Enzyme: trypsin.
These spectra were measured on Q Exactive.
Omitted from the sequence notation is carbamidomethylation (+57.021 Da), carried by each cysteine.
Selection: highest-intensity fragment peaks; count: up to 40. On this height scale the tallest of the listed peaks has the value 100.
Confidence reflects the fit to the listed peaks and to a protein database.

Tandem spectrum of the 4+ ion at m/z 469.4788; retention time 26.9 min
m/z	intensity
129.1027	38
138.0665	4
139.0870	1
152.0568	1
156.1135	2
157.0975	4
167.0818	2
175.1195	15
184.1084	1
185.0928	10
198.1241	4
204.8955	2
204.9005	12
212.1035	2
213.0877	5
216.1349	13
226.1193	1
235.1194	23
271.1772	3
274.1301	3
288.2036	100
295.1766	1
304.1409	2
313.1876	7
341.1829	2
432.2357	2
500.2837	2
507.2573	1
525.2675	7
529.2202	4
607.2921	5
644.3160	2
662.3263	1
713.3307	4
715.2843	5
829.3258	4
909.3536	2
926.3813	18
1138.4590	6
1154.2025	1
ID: HPSKPDPNGECRPDIR 0.90
Modifications: only the fixed ones; Explained intensity: 68%; Backbone bonds with an ion: 6 of 15; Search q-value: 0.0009; Neutral mass: 1873.886 Da; Residues whose order the peaks leave open: H1-P2, S3-K4, P5-D6, P7-R12, P13-D14
Ion assignments: 157.0975 (int(PS-CO)); 167.0818 (int(PS-H2O)); 175.1195 (y(1)); 184.1084 (int(PN-CO)); 185.0928 (int(PS)); 198.1241 (int(SK-H2O)); 212.1035 (int(PN)); 213.0877 (int(PD)); 216.1349 (int(SK)); 235.1194 (b(2)); 271.1772 (y(2)-NH3); 288.2036 (y(2)); 295.1766 (int(PSK-H2O)); 304.1409 (b(3)-H2O); 313.1876 (int(PSK)); 341.1829 (int(KPD)); 432.2357 (b(4)-H2O); 500.2837 (y(4)); 525.2675 (int(PSKPD)); 529.2202 (int(CRPD)); 607.2921 (y(10) 2+); 644.3160 (b(6)-H2O); 662.3263 (b(6)); 713.3307 (y(12) 2+)